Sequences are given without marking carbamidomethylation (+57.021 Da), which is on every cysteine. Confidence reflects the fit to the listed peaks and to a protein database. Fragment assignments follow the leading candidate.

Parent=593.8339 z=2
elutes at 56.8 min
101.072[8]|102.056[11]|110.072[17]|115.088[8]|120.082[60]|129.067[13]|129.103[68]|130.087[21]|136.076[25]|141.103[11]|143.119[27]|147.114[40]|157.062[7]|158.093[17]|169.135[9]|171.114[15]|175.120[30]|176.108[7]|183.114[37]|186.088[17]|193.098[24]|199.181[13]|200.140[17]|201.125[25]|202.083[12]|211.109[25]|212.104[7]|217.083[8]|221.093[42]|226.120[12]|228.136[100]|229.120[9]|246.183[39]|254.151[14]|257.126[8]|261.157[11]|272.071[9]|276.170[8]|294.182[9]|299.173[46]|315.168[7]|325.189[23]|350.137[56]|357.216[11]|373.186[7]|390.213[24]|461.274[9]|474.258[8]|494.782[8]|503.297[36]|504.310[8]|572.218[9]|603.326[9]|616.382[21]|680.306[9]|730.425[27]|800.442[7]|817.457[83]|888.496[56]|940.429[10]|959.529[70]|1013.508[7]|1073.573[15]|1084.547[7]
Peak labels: 175.120 [y1 +R]; 276.170 [y2 +T]; 390.213 [y3 +N]; 503.297 [y4 +I]; 616.382 [y5 +L]; 730.425 [y6 +N]; 817.457 [y7 +S]; 888.496 [y8 +A]; 959.529 [y9 +A]; 1073.573 [y10 +N]; 228.136 [b2 +LN]; 299.173 [b3 +A]; 158.093 [y1-NH3]; 373.186 [y3-NH3]; 211.109 [b2-NH3]; 200.140 [a2]; 186.088 [internal NA]; 202.083 [internal SN]; 257.126 [internal NAA]; 315.168 [internal SNL]
Candidate: LNAASNLINTR
Estimated confidence: 0.99
Mods: none; Formula: C49H87N17O17; Intensity explained: 44%; Bond coverage: 10 of 10; Taxon: Candida albicans; Observed mass: 1185.653 Da

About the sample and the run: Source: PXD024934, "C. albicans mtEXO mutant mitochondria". Taxonomy: Candida albicans. Experimental condition: material: isolated mitochondria; extract: FASP trypsin digest. Proteins were subjected to digestion with trypsin. Note that the data were acquired on LTQ Orbitrap Elite with HCD fragmentation.